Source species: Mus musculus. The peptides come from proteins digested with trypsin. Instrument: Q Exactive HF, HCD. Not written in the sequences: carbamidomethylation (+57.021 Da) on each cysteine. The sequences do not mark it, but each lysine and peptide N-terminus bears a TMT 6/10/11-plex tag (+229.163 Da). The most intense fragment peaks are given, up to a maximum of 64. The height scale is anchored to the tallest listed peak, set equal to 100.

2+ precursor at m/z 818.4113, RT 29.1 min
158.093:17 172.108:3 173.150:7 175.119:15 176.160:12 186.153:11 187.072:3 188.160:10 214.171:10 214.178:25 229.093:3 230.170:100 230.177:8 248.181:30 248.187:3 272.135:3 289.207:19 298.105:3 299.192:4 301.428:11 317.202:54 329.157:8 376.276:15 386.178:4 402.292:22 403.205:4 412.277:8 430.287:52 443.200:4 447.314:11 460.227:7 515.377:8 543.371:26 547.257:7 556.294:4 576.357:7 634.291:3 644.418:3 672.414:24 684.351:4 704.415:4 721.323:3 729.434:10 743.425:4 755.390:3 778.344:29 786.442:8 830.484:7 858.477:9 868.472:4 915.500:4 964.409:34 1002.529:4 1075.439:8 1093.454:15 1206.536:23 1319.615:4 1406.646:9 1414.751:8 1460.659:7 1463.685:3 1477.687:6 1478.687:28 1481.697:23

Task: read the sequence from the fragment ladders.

Converting the precursor at m/z 818.4113 (2+) to neutral mass gives 1634.808 Da.

Starting from water plus a proton (19.018), the y series reads from the C-terminus:
y1 175.119: +156.101 = R
y 403.205: +228.086 = a gap, perhaps M + P, or N + N
y 460.227: +57.022 = G
y 547.257: +87.030 = S
y 634.291: +87.034 = S
y 721.323: +87.032 = S
y 778.344: +57.021 = G
y 964.409: +186.065 = a gap, perhaps W, or A + D, or E + G
y 1093.454: +129.045 = E
y 1206.536: +113.082 = L/I
y 1319.615: +113.079 = L/I
Last y ion to whole peptide (MH+): 316.20 = S with the terminal +229.16

For the b series, read from the N-terminus and start from a proton (1.007):
b1 317.202: +316.195 = S with the terminal +229.16
b2 430.287: +113.085 = L/I
b3 543.371: +113.084 = L/I
b4 672.414: +129.043 = E
b5 729.434: +57.020 = G
b6 858.477: +129.043 = E
b7 915.500: +57.023 = G
b8 1002.529: +87.029 = S

Together the steps give SLLEGEGSSSG<gap 228.086>R, with each open stretch written as its mass. Each L may be isoleucine.

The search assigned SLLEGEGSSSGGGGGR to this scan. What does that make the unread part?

GGGG weighs 228.086, for the gap of 228.086.
The peptide's calculated mass is 1634.806 Da.

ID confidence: 99%
Fragment annotation:
175.119: y1
403.205: y5
460.227: y6
547.257: y7
634.291: y8
721.323: y9
778.344: y10
964.409: y12
1093.454: y13
1206.536: y14
1319.615: y15
317.202: b1
430.287: b2
543.371: b3
672.414: b4
729.434: b5
858.477: b6
915.500: b7
1002.529: b8
158.093: y1-NH3
272.135: y3-NH3
329.157: y4-NH3
386.178: y5-NH3
443.200: y6-NH3
1075.439: y13-H2O
412.277: b2-H2O
289.207: a1
402.292: a2
515.377: a3
644.418: a4
830.484: a6
187.072: internal EG
229.093: internal GGGG
230.170: whole tag